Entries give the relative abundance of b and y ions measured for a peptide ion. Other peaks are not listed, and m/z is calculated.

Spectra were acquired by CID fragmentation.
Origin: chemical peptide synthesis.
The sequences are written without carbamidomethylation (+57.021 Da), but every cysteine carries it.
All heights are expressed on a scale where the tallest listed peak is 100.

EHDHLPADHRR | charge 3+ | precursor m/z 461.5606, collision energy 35
166.114=1 [y2(2+)]
175.119=5 [y1]
234.643=100 [y3(2+)]
267.109=5 [b2]
292.157=1 [y4(2+)]
316.643=1 [b5(2+)]
331.220=2 [y2]
365.169=2 [b6(2+)]
376.202=11 [y6(2+)]
382.136=5 [b3]
400.688=2 [b7(2+)]
432.744=10 [y7(2+)]
468.279=2 [y3]
501.273=27 [y8(2+)]
519.195=4 [b4]
558.786=26 [y9(2+)]
583.306=1 [y4]
604.781=2 [b10(2+)]
632.279=3 [b5]
654.343=1 [y5]
751.396=1 [y6]
800.369=1 [b7]
864.480=1 [y7]
915.396=10 [b8]

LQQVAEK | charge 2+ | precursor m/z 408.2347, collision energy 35
147.113=5 [y1]
223.634=1 [y4(2+)]
242.150=40 [b2]
276.155=6 [y2]
347.193=12 [y3]
351.693=11 [y6(2+)]
370.208=13 [b3]
446.261=14 [y4]
469.277=5 [b4]
540.314=3 [b5]
574.320=100 [y5]
669.357=7 [b6]
702.378=8 [y6]

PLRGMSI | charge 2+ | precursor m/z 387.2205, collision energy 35
132.102=35 [y1]
211.144=16 [b2]
219.134=58 [y2]
278.157=18 [b5(2+)]
282.152=3 [y5(2+)]
321.673=58 [b6(2+)]
350.174=8 [y3]
367.245=17 [b3]
424.267=4 [b4]
555.307=100 [b5]
563.297=61 [y5]
642.339=92 [b6]
676.381=34 [y6]

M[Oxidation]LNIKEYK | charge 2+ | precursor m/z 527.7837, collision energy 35
261.127=11 [b2]
284.160=1 [y4(2+)]
310.176=96 [y2]
373.199=1 [b6(2+)]
375.170=9 [b3]
397.724=4 [y6(2+)]
439.219=9 [y3]
454.266=2 [y7(2+)]
454.731=2 [b7(2+)]
488.254=15 [b4]
567.314=12 [y4]
616.349=5 [b5]
680.398=9 [y5]
745.391=100 [b6]
794.441=33 [y6]
907.525=3 [y7]
908.455=15 [b7]

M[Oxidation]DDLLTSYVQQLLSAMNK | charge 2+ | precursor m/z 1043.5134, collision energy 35
378.097=17 [b3]
392.196=29 [y3]
463.233=18 [y4]
491.181=14 [b4]
516.779=13 [y9(2+)]
550.265=71 [y5]
566.313=16 [y10(2+)]
604.265=42 [b5]
663.349=50 [y6]
691.361=10 [y12(2+)]
705.312=5 [b6]
776.433=100 [y7]
792.344=23 [b7]
798.427=9 [y14(2+)]
904.492=41 [y8]
912.482=88 [y16(2+)]
955.408=24 [b8]
969.996=11 [y17(2+)]
1032.551=36 [y9]
1054.476=5 [b9]
1131.619=45 [y10]
1182.535=8 [b10]
1294.682=36 [y11]
1310.593=51 [b11]
1381.714=46 [y12]
1423.677=9 [b12]
1482.762=97 [y13]
1536.761=29 [b13]
1595.846=35 [y14]
1623.793=33 [b14]
1694.831=5 [b15]
1823.957=2 [y16]
1825.871=5 [b16]

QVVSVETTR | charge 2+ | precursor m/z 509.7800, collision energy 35
175.119=6 [y1]
228.134=18 [b2]
276.167=12 [y2]
303.166=1 [y5(2+)]
327.203=12 [b3]
346.682=7 [y6(2+)]
377.214=48 [y3]
396.217=37 [y7(2+)]
414.235=3 [b4]
445.751=1 [y8(2+)]
506.257=11 [y4]
605.325=41 [y5]
642.346=2 [b6]
692.357=100 [y6]
743.393=1 [b7]
791.426=76 [y7]
844.441=1 [b8]
890.494=1 [y8]

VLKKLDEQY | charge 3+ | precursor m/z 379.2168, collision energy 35
171.131=1 [b3(2+)]
182.081=12 [y1]
213.160=4 [b2]
235.178=1 [b4(2+)]
291.721=1 [b5(2+)]
310.140=1 [y2]
341.255=1 [b3]
413.755=4 [b7(2+)]
439.182=1 [y3]
462.245=1 [y7(2+)]
469.350=17 [b4]
477.785=100 [b8(2+)]
518.787=5 [y8(2+)]
554.209=1 [y4]
582.434=1 [b5]
667.293=1 [y5]
697.461=1 [b6]
795.388=1 [y6]
826.503=1 [b7]

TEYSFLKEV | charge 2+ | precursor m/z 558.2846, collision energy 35
231.098=43 [b2]
247.129=7 [y2]
318.192=1 [y5(2+)]
361.708=1 [y6(2+)]
375.224=26 [y3]
394.161=12 [b3]
435.224=2 [b7(2+)]
443.239=9 [y7(2+)]
481.193=7 [b4]
488.308=20 [y4]
499.745=33 [b8(2+)]
507.761=1 [y8(2+)]
628.261=6 [b5]
635.376=15 [y5]
722.408=31 [y6]
741.345=24 [b6]
869.440=21 [b7]
885.472=100 [y7]
998.483=36 [b8]
1014.514=1 [y8]

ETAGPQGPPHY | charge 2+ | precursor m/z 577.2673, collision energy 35
182.081=1 [y1]
231.098=2 [b2]
302.135=2 [b3]
319.140=6 [y2]
349.666=1 [y6(2+)]
359.156=2 [b4]
398.193=40 [y7(2+)]
416.193=8 [y3]
426.704=33 [y8(2+)]
456.209=2 [b5]
462.222=41 [y9(2+)]
486.730=11 [b10(2+)]
513.246=100 [y4]
570.267=97 [y5]
584.267=2 [b6]
641.289=12 [b7]
698.326=4 [y6]
738.342=1 [b8]
795.378=22 [y7]
835.394=1 [b9]
852.400=19 [y8]
923.437=11 [y9]
972.453=2 [b10]
1024.485=1 [y10]

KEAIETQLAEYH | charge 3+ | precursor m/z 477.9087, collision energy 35
156.077=2 [y1]
165.095=1 [b3(2+)]
224.595=1 [y3(2+)]
258.145=1 [b2]
260.114=5 [y4(2+)]
286.158=1 [b5(2+)]
316.656=20 [y5(2+)]
319.140=9 [y2]
329.182=1 [b3]
336.682=7 [b6(2+)]
380.685=9 [y6(2+)]
400.711=31 [b7(2+)]
431.209=10 [y7(2+)]
442.266=13 [b4]
448.183=41 [y3]
457.253=48 [b8(2+)]
492.772=7 [b9(2+)]
495.730=3 [y8(2+)]
519.220=100 [y4]
552.272=1 [y9(2+)]
557.293=6 [b10(2+)]
571.309=20 [b5]
587.791=1 [y10(2+)]
632.304=57 [y5]
638.825=3 [b11(2+)]
672.356=8 [b6]
760.362=3 [y6]
800.415=28 [b7]
861.410=1 [y7]
913.499=2 [b8]
984.536=1 [b9]
990.453=1 [y8]
1113.579=1 [b10]
1276.642=1 [b11]